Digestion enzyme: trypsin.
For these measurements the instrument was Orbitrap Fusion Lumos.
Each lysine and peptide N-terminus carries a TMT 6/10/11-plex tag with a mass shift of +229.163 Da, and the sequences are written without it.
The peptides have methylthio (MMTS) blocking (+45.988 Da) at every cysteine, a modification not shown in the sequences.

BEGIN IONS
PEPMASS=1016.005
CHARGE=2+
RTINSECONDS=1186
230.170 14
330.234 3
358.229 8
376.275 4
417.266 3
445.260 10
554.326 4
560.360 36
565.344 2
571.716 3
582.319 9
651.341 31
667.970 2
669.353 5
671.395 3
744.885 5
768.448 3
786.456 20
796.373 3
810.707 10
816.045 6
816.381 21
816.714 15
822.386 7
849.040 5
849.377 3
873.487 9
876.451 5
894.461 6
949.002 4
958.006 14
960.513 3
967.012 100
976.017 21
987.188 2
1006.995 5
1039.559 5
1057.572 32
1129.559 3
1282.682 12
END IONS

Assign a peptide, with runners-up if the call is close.
1) QSHS(+79.97)PQPSSPEPSK (highly likely, 95%)

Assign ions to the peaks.
230.170 = tag ion | 330.234 = a1 | 358.229 = b1 | 376.275 = y1 | 417.266 = a2 | 445.260 = b2 | 554.326 = a3 | 560.360 = y3 | 582.319 = b3 | 651.341 = b4-H3PO4 | 671.395 = y4-H2O | 744.885 = y12-H3PO4++ | 768.448 = y5-H2O | 786.456 = y5 | 873.487 = y6 | 876.451 = b6-H3PO4 | 960.513 = y7 | 967.012 = p-H3PO4++ | 1006.995 = p-H2O++ | 1039.559 = y8-H2O | 1057.572 = y8 | 1282.682 = y10

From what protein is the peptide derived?
Junctophilin-1 (Jph1, Q9ET80), residues 472 to 485.